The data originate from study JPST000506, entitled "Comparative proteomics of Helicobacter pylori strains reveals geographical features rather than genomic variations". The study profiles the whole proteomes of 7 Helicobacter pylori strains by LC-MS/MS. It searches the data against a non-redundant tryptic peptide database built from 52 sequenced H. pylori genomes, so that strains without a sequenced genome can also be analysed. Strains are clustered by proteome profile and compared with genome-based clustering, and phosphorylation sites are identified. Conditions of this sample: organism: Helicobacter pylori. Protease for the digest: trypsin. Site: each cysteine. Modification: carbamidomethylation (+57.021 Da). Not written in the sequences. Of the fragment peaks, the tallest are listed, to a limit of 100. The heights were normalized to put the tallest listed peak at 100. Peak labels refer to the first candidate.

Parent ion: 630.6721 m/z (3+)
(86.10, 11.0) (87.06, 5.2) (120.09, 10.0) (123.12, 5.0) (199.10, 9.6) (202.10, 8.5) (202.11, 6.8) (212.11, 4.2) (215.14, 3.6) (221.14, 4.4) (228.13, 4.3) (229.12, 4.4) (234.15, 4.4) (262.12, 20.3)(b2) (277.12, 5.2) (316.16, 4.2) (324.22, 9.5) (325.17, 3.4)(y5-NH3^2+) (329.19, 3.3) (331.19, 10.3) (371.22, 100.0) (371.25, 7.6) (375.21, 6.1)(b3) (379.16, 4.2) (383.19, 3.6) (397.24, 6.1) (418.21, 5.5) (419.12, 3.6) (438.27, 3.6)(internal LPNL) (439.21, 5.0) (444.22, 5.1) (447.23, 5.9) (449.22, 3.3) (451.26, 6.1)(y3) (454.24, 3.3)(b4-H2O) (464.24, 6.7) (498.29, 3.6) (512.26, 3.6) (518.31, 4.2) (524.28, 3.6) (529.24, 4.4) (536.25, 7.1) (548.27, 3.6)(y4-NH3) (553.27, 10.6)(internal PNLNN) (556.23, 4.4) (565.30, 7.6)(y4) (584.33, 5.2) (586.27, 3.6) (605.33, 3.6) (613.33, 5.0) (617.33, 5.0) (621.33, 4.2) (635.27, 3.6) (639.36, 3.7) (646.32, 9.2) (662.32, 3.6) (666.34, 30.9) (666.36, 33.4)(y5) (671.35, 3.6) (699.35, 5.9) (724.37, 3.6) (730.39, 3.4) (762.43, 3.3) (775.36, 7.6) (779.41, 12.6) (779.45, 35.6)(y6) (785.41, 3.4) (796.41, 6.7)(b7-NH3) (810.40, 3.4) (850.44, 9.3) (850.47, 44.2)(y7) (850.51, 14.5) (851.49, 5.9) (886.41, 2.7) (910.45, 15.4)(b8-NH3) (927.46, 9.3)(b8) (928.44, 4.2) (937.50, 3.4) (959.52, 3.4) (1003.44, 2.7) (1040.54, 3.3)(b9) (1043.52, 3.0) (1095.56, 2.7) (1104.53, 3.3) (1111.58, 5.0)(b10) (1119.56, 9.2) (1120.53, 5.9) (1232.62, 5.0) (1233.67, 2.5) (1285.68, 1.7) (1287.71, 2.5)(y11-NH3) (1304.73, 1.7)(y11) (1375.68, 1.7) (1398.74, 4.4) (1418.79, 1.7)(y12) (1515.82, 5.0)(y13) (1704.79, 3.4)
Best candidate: FNLPNLNNLAITNYIR, about even / FNLPNLNNLAITNYLR, about even
These differ only by I and L, which have the same mass.
Observed mass: 1888.994 Da